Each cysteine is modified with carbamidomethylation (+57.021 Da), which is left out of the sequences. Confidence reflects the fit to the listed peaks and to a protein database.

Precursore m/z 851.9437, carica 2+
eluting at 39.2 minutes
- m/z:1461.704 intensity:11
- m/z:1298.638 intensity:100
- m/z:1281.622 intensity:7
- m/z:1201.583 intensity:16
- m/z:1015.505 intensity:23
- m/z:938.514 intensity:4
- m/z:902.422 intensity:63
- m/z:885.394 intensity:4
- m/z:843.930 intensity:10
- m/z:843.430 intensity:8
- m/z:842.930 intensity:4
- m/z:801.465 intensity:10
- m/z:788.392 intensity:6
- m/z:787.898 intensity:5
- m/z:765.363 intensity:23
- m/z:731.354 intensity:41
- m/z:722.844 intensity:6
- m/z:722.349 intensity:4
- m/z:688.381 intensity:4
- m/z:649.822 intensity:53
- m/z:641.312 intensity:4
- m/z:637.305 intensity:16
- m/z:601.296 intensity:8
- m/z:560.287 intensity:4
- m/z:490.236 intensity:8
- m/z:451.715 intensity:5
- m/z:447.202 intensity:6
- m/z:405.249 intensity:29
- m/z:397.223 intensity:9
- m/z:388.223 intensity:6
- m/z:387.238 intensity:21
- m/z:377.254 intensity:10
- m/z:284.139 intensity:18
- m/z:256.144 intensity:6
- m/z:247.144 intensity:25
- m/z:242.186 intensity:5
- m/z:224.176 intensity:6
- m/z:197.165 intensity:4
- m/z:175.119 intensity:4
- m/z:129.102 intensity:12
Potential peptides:
#1 KLYPWIHQFSNNR	99%
Precursor mass error: -0.7 ppm
Intensity explained: 92%
From protein: Carnosine N-methyltransferase (CARNMT1, Q8N4J0)
Position in protein: 252-264
Stretches of unproven order: S10-N12
Identified fragments: y1 at 175.12, y4 at 490.24, y5 at 637.31, y6 at 765.36, y7 at 902.42, y7++ at 451.72, y8 at 1015.51, y9 at 1201.58, y9++ at 601.30, y10 at 1298.64, y10++ at 649.82, y11 at 1461.70, y11++ at 731.35, y12++ at 787.90, b2 at 242.19, b3 at 405.25, b5 at 688.38, b6 at 801.47, y7-NH3 at 885.39, y10-NH3 at 1281.62, y10-NH3++ at 641.31, y11-H2O++ at 722.35, y11-NH3++ at 722.84, b2-H2O at 224.18, b3-H2O at 387.24, b3-NH3 at 388.22, a3 at 377.25, precursor-H2O++ at 842.93, precursor-NH3++ at 843.43, internal PW-CO at 256.14, internal PW at 284.14, internal PWI at 397.22, internal YPW at 447.20, internal LYPW at 560.29, precursor-NH3++ 13C at 843.93

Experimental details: This one is from Homo sapiens. Fragmentation was done with HCD.